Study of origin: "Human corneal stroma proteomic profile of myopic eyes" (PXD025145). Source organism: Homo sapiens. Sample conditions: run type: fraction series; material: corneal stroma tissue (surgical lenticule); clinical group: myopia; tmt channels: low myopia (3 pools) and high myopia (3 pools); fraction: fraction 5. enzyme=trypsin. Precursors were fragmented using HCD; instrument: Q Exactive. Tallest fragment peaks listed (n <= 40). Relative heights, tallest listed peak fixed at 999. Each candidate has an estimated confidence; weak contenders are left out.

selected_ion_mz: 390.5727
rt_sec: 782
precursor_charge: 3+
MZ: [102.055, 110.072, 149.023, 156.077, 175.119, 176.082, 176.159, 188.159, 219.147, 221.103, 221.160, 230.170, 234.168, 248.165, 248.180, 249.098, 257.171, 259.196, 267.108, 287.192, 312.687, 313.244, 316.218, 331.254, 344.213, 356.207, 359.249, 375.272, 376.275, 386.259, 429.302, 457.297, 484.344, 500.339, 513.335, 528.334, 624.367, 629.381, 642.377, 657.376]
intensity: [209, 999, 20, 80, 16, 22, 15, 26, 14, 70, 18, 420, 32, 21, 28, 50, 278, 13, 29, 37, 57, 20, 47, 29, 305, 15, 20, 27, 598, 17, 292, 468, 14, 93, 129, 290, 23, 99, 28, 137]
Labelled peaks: 110.072: Imm-H, 376.275: y1, 457.297: b3, 230.170: whole tag, 344.213: b2, 429.302: a3, 528.334: b4, 257.171: y2 2+, 102.055: Imm-E, 657.376: b5, 513.335: y2, 629.381: a5, 500.339: a4, 312.687: y3-H2O 2+, 249.098: internal EH-H2O, 316.218: a2, 287.192: b1, 267.108: internal EH, 642.377: y3, 624.367: y3-H2O, 359.249: y1-NH3, 259.196: a1
Peptide candidates:
1. [TMT6plex]-GGLAEHK[TMT6plex] [99%]
Modified residues: a TMT 6/10/11-plex tag on the N-terminus and a TMT 6/10/11-plex tag on K7
Chemical formula: C46[13C]8H90N12[15N]2O14
Theoretical neutral mass: 1168.6970 Da
Intensity explained: 91%
Cleavages seen: 6 of 6
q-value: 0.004
Protein: Decorin (DCN, P07585)
Location: 286-292
Species: Homo sapiens
Measured neutral mass: 1168.696 Da
Cleavage: one end was not made by the enzyme